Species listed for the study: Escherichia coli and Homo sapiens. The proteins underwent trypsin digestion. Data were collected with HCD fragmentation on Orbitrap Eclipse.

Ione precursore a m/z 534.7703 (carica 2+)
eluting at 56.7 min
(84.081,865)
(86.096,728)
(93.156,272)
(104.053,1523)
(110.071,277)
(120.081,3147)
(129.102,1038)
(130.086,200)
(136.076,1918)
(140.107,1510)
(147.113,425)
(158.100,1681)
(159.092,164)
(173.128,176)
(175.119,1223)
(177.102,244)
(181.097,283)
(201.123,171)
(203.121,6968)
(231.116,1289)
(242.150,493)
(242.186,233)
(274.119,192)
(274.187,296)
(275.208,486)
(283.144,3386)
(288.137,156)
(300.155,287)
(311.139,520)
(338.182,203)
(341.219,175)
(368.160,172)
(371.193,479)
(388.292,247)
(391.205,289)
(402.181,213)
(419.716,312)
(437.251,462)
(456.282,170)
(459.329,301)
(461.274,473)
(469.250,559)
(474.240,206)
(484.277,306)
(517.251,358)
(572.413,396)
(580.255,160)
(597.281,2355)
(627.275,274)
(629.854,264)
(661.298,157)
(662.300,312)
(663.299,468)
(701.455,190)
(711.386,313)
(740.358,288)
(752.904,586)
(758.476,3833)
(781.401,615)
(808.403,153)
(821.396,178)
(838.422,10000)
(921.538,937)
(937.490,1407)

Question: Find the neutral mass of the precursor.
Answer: Take the m/z, subtract 1.00728, multiply what remains by 2, and you get 1067.526 Da.

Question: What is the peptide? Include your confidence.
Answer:
1. MVGK(prop)C(cam)YVR (fairly confident)

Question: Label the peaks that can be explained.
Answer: 838.422 y6 | 203.121 a2 | 597.281 y4 | 136.076 imm. Y | 104.053 imm. M | 937.490 y7 | 231.116 b2 | 175.119 y1 | 781.401 y5 | 469.250 y7++ | 242.150 int. GK(prop) | 437.251 y3 | 419.716 y6++ | 274.187 y2 | 391.205 y5++ | 402.181 int. GK(prop)C(cam) | 821.396 y6-NH3 | 341.219 int. VGK(prop) | 580.255 y4-NH3 | 288.137 b3

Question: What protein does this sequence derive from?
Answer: Integrin alpha-3 (ITGA3, P26006, Homo sapiens), residues 158 to 165.

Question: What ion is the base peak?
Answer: m/z 838.422 = y6; the last 6 residues (GKCYVR), charge 1+.